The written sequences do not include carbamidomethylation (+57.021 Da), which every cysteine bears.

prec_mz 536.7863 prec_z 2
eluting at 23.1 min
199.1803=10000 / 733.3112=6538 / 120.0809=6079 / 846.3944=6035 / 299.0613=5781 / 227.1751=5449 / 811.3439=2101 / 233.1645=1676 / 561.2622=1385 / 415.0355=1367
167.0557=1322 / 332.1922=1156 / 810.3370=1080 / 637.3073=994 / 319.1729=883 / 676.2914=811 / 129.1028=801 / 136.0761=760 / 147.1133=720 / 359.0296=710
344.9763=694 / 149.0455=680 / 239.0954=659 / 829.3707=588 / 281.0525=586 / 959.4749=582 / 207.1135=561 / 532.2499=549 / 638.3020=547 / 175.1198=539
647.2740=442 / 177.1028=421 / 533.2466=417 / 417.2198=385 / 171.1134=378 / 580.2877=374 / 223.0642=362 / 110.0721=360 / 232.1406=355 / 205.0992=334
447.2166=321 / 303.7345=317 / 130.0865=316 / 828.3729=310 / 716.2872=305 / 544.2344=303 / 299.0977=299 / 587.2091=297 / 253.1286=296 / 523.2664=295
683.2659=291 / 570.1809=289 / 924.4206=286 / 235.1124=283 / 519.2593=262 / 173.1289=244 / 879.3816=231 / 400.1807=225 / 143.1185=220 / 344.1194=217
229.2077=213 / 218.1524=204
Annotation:
147.1133 → y1 +K
218.1524 → y2 +A
332.1922 → y3 +N
447.2166 → y4 +D
561.2622 → y5 +N
676.2914 → y6 +D
733.3112 → y7 +G
846.3944 → y8 +I
959.4749 → y9 +L
227.1751 → b2 +LL
129.1028 → y1-H2O
130.0865 → y1-NH3
544.2344 → y5-NH3
716.2872 → y7-NH3
828.3729 → y8-H2O
829.3707 → y8-NH3
199.1803 → a2
143.1185 → IG-CO internal
171.1134 → IG internal
344.1194 → NDN internal
400.1807 → IGDN internal
Call: LLIGDNDNAK
Assignment confidence: confident
Elemental formula: C45H77N13O17
Calculated monoisotopic mass: 1071.5560 Da
Precursor error: +1.9 ppm
Share of listed intensity explained: 52%
Protein match: Aspartyl/asparaginyl beta-hydroxylase (ASPH, Q12797)
Species: Homo sapiens
Precursor neutral mass: 1071.558 Da
Specificity: one end was not made by the enzyme
Order not shown by the fragments: none

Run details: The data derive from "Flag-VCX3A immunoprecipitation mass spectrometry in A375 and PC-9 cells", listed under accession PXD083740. Sampled organism(s): Homo sapiens. Recorded for this sample: material: nuclear extract; genotype: doxycycline-inducible 3xFlag-VCX3A; extract: anti-Flag immunoprecipitate. Enzyme used for proteolysis: trypsin. Instrument: Q Exactive HF; fragmentation: HCD.